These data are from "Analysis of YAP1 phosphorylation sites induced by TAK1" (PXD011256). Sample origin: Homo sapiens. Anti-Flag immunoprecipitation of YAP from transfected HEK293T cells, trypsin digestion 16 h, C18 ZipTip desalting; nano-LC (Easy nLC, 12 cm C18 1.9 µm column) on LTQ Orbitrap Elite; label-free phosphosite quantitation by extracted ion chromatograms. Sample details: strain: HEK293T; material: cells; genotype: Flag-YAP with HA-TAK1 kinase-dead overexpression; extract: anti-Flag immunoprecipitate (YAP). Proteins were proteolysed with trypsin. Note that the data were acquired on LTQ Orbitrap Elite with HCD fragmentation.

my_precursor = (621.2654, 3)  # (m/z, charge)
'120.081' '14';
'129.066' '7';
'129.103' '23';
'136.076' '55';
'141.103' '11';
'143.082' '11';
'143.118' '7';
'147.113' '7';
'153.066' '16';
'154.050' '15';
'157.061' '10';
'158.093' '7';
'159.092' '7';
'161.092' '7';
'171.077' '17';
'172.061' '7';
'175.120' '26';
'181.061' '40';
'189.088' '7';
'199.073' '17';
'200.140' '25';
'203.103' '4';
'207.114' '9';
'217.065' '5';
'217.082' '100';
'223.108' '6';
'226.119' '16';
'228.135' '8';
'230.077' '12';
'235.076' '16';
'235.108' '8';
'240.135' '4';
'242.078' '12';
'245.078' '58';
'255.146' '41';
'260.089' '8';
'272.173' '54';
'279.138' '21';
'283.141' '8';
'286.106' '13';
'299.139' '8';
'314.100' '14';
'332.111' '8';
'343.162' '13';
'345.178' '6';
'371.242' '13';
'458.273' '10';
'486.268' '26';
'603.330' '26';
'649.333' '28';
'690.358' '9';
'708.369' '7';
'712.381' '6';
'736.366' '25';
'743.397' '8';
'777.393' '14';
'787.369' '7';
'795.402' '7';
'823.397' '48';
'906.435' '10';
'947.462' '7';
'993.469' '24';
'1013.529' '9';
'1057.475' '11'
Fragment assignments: 175.120 = y1, 272.173 = y2, 371.242 = y3, 486.268 = y4, 649.333 = y5, 736.366 = y6, 823.397 = y7, 1057.475 = y9, 245.078 = b2, 332.111 = b3, 158.093 = y1-NH3, 255.146 = y2-NH3, 906.435 = y8-CH4SO, 993.469 = y9-CH4SO, 314.100 = b3-H2O, 217.082 = a2, 161.092 = ST-CO internal, 171.077 = ST-H2O internal, 189.088 = ST internal, 217.065 = SM[Oxidation]-H2O internal, 235.076 = SM[Oxidation] internal, 242.078 = DSG-H2O internal, 260.089 = DSG internal, 345.178 = SGLS internal, 136.076 = imm. Y
First choice: DESTDSGLSM[Oxidation]SSYS[Formyl]VPR
P(correct): 0.85
Runners-up: another sequence or form [0.15]
Monoisotopic mass: 1860.7684 Da | Precursor mass error: +3.2 ppm | Intensity explained: 58% | Protein match: Transcriptional coactivator YAP1 (YAP1, P46937) | Location: 395-411